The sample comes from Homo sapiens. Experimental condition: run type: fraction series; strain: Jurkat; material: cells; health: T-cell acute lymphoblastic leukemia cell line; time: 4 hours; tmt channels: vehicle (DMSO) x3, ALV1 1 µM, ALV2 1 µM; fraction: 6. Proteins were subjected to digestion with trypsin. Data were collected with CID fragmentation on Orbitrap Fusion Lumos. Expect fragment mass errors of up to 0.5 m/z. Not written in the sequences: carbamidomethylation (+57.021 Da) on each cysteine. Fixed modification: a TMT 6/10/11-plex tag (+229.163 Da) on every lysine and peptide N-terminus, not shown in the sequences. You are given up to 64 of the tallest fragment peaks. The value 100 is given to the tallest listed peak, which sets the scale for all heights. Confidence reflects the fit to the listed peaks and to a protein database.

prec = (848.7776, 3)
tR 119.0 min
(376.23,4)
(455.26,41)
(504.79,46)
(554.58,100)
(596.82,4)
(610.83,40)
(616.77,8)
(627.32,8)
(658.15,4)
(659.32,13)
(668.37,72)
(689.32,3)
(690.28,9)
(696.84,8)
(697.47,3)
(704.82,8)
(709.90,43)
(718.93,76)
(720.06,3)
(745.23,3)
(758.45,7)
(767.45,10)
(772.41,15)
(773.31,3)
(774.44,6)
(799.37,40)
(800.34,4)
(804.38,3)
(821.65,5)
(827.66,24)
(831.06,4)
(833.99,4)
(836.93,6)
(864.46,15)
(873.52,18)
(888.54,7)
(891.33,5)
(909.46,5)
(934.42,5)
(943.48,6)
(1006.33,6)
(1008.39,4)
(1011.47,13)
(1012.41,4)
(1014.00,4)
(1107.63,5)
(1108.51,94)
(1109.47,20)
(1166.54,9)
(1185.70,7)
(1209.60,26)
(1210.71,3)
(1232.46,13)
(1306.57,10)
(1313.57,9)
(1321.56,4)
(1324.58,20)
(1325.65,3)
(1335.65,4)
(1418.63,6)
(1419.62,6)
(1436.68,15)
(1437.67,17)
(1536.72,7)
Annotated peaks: y_7+ at 799.37, y_9+ +PD at 1011.47, y_10+ +P at 1108.51, y_11+ +T at 1209.60, y_12+ +D at 1324.58, y_13+ +L at 1437.67, y_14+ +V at 1536.72, y_17++ +IHV at 943.48, b_4+ at 659.32, b_5+ +I at 772.41, b_6+ +H at 909.46, b_6++ at 455.26, b_7++ +V at 504.79, b_8+ +V at 1107.63, b_9++ +L at 610.83, b_10+ +D at 1335.65, b_10++ at 668.37, b_11+ +T at 1436.68, b_11++ at 718.93, b_12++ +P at 767.45, b_14++ +PD at 873.52, b_17++ +PAL at 1014.00, b_20++ +DEV at 1185.70, y_12-H2O+ at 1306.57, y_17-H2O++ at 934.42, b_6-H2O+ at 891.33, b_11-H2O++ at 709.90, b_12-H2O++ at 758.45, b_14-H2O++ at 864.46, y_10++ or b_8++ at 554.58, b_5+ iso1 at 773.31, y_7+ iso1 at 800.34, y_9+ iso1 at 1012.41, y_10+ iso1 at 1109.47, y_11+ iso1 at 1210.71, y_12+ iso1 at 1325.65
Likeliest peptide: NGEEIHVVLDTPPDPALDEVR
ID confidence: 0.99
Molecular formula: C108[13C]4H179N28[15N]O38; Theoretical neutral mass: 2543.3070 Da; Mass error: +1.5 ppm; Backbone bonds with an ion: 12 of 20; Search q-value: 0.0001; Protein's organism: Homo sapiens; Measured neutral mass: 2543.311 Da; Residues the ladder does not order: N1-E4, P13-D14, P15-L17, D18-V20